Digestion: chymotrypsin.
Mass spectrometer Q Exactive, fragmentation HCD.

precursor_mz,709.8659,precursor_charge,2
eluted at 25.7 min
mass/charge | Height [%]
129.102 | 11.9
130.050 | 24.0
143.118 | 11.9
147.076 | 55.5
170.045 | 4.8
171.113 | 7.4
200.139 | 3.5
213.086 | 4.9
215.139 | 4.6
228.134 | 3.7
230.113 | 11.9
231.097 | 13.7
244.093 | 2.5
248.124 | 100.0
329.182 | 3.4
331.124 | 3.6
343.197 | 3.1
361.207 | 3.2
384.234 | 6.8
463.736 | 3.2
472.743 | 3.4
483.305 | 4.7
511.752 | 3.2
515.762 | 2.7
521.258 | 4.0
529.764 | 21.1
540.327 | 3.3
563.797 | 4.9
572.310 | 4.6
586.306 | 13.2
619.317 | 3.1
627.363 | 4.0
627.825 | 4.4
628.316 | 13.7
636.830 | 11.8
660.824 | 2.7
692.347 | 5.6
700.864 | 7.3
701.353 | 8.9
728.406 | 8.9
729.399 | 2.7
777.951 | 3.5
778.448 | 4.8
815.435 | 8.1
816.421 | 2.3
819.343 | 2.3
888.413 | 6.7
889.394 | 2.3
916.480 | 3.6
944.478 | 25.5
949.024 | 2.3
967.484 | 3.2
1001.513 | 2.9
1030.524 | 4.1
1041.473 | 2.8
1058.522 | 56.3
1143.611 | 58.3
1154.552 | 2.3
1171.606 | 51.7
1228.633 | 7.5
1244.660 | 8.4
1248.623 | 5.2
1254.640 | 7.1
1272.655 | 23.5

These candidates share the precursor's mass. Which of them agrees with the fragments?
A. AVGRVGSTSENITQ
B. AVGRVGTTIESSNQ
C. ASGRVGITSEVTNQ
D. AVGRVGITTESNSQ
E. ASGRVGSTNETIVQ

(A)
Matching the b and y ions to the spectrum gives 19 for A, 9 for B, 3 for C, 9 for D and 3 for E.

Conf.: firm
Labelled peaks:
147.08,y1
248.12,y2
361.21,y3
1248.62,y12
171.11,b2
228.13,b3
384.23,b4
483.31,b5
540.33,b6
728.41,b8
815.44,b9
944.48,b10
472.74,b10++
1058.52,b11
529.76,b11++
1171.61,b12
586.31,b12++
1272.66,b13
636.83,b13++
130.05,y1-NH3
230.11,y2-H2O
231.10,y2-NH3
343.20,y3-H2O
463.74,b10-H2O++
1254.64,b13-H2O
627.83,b13-H2O++
628.32,b13-NH3++
143.12,a2
200.14,a3
916.48,a10
1030.52,a11
1143.61,a12
1244.66,a13
700.86,precursor-H2O++
701.35,precursor-NH3++
215.14,int(IT)
244.09,int(EN)
329.18,int(NIT)
331.12,int(SEN)